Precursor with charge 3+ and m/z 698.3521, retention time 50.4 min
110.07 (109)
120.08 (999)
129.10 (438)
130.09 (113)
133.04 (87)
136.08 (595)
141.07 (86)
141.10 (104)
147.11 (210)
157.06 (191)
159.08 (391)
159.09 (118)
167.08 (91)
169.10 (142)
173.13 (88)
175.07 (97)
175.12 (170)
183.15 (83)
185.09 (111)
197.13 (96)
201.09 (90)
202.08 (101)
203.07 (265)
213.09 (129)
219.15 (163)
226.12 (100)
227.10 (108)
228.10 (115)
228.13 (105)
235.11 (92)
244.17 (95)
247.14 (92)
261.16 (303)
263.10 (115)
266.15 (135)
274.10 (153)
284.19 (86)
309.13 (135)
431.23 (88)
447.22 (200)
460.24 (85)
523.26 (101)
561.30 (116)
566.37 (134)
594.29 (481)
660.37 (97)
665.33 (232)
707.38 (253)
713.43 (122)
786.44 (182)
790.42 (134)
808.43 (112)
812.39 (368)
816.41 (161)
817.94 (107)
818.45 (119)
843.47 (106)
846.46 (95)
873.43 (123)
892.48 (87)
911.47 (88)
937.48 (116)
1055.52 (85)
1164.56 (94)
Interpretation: NH(cam)TLALTETGSVFAFGENK [low]; alternatively (cam)-NHTLALTETGSVFAFGENK [very low]
Measured neutral mass: 2092.034 Da
Fragment matches for the leading candidate:
ion	m/z
immonium H	110.07
immonium F	120.08
y1-H2O+	129.10
y1-NH3+	130.09
y1+	147.11
y2+	261.16
b2+	309.13
y4+	447.22
b8-H2O++	460.24
b4+	523.26
b5+	594.29
y6+	665.33
b6+	707.38
b7-H2O+	790.42
b7+	808.43
y7+	812.39
y8+	911.47
b8+	937.48
y10+	1055.52
b11-H2O+	1164.56

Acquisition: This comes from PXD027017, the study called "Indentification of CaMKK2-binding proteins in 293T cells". The sample analysed here came from Homo sapiens. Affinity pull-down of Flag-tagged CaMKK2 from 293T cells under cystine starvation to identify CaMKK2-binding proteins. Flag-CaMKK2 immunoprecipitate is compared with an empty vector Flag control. Experimental condition: strain: HEK293T; material: cells; genotype: Flag empty vector; treatment: pull-down control (Flag empty vector); extract: anti-Flag immunoprecipitate. Protease for the digest: trypsin. For these measurements the instrument was Q Exactive and fragmentation was done by HCD.